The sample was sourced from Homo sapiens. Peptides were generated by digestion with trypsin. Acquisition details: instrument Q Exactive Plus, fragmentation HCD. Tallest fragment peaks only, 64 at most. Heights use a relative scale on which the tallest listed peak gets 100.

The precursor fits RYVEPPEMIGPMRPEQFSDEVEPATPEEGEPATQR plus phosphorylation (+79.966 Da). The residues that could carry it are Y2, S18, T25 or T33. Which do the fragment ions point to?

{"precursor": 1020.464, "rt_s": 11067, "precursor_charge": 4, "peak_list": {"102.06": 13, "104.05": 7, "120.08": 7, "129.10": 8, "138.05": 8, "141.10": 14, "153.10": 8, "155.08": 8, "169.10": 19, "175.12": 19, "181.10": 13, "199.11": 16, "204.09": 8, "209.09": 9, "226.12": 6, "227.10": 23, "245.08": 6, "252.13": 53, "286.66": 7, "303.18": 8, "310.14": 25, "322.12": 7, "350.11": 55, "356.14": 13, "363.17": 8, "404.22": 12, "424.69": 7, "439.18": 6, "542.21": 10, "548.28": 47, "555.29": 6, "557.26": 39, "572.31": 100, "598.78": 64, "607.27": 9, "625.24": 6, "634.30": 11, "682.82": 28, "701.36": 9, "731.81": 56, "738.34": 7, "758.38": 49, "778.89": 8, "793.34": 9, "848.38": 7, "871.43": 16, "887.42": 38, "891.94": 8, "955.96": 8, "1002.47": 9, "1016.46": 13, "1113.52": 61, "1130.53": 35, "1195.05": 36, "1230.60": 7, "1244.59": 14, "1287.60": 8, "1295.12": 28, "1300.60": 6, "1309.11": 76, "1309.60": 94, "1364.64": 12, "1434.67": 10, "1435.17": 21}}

The ion evidence from y13++ at 731.81, b20++ at 1195.05 and b22++ at 1309.11 matches a modified T25 and not a modification on S18. The assignment to T25 agrees with y5+ at 572.31, y7+ at 758.38 and y10+ at 1113.52, while the assignment to T33 does not. Agreement with b4+ at 548.28, b20++ at 1195.05 and b22++ at 1309.11 is found for T25 but not for Y2. The location is T25: RYVEPPEMIGPMRPEQFSDEVEPAT(+79.97)PEEGEPATQR.

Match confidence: 99%
Assignments: {"imm E": 102.06, "imm M": 104.05, "imm F": 120.08, "internal-PA-CO": 141.10, "internal-GP": 155.08, "internal-PA": 169.10, "y1+": 175.12, "internal-EP-CO": 199.11, "internal-EP-H2O": 209.09, "internal-EP": 227.10, "internal-DE": 245.08, "y5++": 286.66, "y2+": 303.18, "internal-PAT(+79.97)": 350.11, "internal-PEE": 356.14, "internal-QFS": 363.17, "y3+": 404.22, "internal-PEEGE": 542.21, "b4+": 548.28, "y5-NH3+": 555.29, "y10++": 557.26, "y5+": 572.31, "y11-H3PO4++": 598.78, "y12-H3PO4++": 634.30, "y13-H3PO4++": 682.82, "y6+": 701.36, "y13++": 731.81, "y7+": 758.38, "b13++": 778.89, "b7+": 871.43, "y8+": 887.42, "b15++": 891.94, "b16++": 955.96, "b8+": 1002.47, "y9+": 1016.46, "y10+": 1113.52, "b19++": 1130.53, "b20++": 1195.05, "b21++": 1244.59, "b22++": 1309.11, "y13-H3PO4+": 1364.64, "b25-H3PO4++": 1434.67, "b25-H3PO4++ isotope": 1435.17}